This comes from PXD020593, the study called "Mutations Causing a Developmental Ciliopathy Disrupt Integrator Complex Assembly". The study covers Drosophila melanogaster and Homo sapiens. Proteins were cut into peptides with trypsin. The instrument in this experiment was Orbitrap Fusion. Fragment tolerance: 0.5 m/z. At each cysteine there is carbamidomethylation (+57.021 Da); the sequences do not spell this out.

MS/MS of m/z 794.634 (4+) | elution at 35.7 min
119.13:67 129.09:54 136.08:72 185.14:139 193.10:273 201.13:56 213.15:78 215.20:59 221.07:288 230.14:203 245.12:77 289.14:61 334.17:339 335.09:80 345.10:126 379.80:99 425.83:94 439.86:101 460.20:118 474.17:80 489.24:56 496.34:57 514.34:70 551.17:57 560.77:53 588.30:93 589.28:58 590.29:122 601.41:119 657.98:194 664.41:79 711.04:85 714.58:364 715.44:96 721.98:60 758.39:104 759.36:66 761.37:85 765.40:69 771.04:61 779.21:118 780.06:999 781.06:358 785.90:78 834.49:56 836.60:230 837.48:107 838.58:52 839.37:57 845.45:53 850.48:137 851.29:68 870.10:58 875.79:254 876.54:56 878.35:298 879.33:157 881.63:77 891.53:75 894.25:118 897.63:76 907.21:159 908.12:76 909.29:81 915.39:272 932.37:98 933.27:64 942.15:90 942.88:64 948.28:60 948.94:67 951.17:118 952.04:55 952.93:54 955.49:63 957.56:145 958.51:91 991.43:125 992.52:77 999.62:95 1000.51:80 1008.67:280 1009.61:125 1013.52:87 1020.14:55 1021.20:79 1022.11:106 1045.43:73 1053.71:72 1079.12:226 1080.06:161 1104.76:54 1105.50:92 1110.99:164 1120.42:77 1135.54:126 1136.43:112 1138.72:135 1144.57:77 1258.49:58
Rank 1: GYLVTQDELDQTLEQFKEMFGDKPSEK
Est. probability: 99%
Modified residues: none; Formula: C140H215N33O49S; Calculated monoisotopic mass: 3174.5067 Da; Cleavages seen: 10 of 26; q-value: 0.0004; Taxon: Drosophila melanogaster
Matched peaks: 129.09 is y1-18, 136.08 is immonium Y, 193.10 is a2, 221.07 is b2, 334.17 is b3, 345.10 is y3-18, 460.20 is y4, 588.30 is y5, 721.98 is y12(2+), 785.90 is y13(2+), 850.48 is y14(2+), 907.21 is y15(2+) or y8, 915.39 is y23(3+), 957.56 is y16(2+), 1079.12 is y18(2+)